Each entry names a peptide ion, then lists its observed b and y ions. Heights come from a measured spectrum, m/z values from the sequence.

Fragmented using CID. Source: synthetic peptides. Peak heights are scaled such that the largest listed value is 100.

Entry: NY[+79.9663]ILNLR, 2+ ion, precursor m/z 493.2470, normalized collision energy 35
871.444|17 = y6
811.375|9 = b6
698.291|9 = b5
628.414|100 = y5
584.248|32 = b4
515.330|67 = y4
471.164|83 = b3
436.225|13 = y6(2+)
402.246|66 = y3
358.080|87 = b2
314.711|2 = y5(2+)
288.203|21 = y2
258.169|3 = y4(2+)
175.119|13 = y1

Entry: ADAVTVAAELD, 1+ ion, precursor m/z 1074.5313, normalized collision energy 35
941.494|100 = b10
828.410|75 = b9
718.362|6 = y7
699.367|18 = b8
628.330|16 = b7
617.314|5 = y6
557.293|16 = b6
518.246|3 = y5
458.225|3 = b5
357.177|1 = b4

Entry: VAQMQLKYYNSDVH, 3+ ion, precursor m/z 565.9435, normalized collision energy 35
1125.576|1 = b9
962.513|6 = b8
897.374|8 = y7
799.449|42 = b7
770.877|2 = b13(2+)
763.359|100 = y12(2+)
734.310|8 = y6
721.343|14 = b12(2+)
699.330|67 = y11(2+)
671.354|8 = b6
663.829|1 = b11(2+)
633.809|12 = y10(2+)
620.313|4 = b10(2+)
571.247|8 = y5
569.780|2 = y9(2+)
558.270|5 = b5
513.238|10 = y8(2+)
481.760|7 = b8(2+)
457.204|7 = y4
449.190|5 = y7(2+)
430.212|4 = b4
400.228|4 = b7(2+)
370.172|2 = y3
367.659|3 = y6(2+)
299.171|8 = b3
286.127|1 = y5(2+)
255.145|8 = y2
171.113|3 = b2

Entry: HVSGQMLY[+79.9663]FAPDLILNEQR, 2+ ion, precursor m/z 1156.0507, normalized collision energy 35
1987.935|9 = y16
1879.881|4 = b16
1802.855|13 = y14
1765.838|6 = b15
1671.814|13 = y13
1652.754|18 = b14
1558.730|22 = y12
1539.670|11 = b13
1426.586|24 = b12
1315.700|32 = y11
1214.506|70 = b10
1168.632|28 = y10
1143.469|20 = b9
1097.595|100 = y9
1087.521|4 = y18(2+)
1068.995|3 = b18(2+)
1037.987|6 = y17(2+)
1004.966|2 = b17(2+)
1000.542|6 = y8
996.401|26 = b8
994.471|1 = y16(2+)
965.960|2 = y15(2+)
885.515|42 = y7
772.431|14 = y6
753.371|15 = b7
659.347|22 = y5
640.287|6 = b6
607.757|1 = b10(2+)
546.263|7 = y4
509.247|4 = b5
432.220|2 = y3

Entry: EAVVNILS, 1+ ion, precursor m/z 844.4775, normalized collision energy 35
739.435|100 = b7
644.398|2 = y6
626.351|75 = b6
545.329|5 = y5
513.267|8 = b5
446.261|4 = y4
399.224|2 = b4
300.155|1 = b3

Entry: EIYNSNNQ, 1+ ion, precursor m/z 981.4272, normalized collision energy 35
852.385|4 = y7
835.358|59 = b7
739.301|100 = y6
721.315|23 = b6
607.272|14 = b5
576.237|48 = y5
520.240|5 = b4
462.194|22 = y4
406.197|1 = b3
375.162|9 = y3

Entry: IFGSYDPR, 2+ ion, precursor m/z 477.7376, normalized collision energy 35
841.384|7 = y7
694.315|100 = y6
683.304|62 = b6
637.294|6 = y5
568.277|2 = b5
550.262|8 = y4
421.196|6 = y7(2+)
405.213|4 = b4
387.199|5 = y3
318.181|3 = b3
272.172|76 = y2
261.160|29 = b2
175.119|5 = y1